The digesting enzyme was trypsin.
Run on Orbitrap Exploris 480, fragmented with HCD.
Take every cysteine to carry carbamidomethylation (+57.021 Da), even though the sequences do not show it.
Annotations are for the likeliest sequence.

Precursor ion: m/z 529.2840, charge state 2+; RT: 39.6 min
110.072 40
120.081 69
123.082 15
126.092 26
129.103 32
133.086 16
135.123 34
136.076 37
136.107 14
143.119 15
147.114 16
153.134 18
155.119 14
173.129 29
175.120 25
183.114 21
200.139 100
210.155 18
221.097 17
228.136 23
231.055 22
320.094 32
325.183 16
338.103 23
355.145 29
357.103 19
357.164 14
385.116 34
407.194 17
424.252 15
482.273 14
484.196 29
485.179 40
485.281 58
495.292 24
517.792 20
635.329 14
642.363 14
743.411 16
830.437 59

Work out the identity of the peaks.
153.134 (y1) | 210.155 (y2) | 325.183 (y3) | 424.252 (y4) | 495.292 (y5) | 642.363 (y6) | 743.411 (y7) | 830.437 (y8) | 228.136 (b2) | 135.123 (y1-H2O) | 136.107 (y1-NH3) | 200.139 (a2) | 407.194 (STFA internal) | 120.081 (F immonium)

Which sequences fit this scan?
NLSTFAVDGK(+6), 99%

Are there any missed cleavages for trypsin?
None.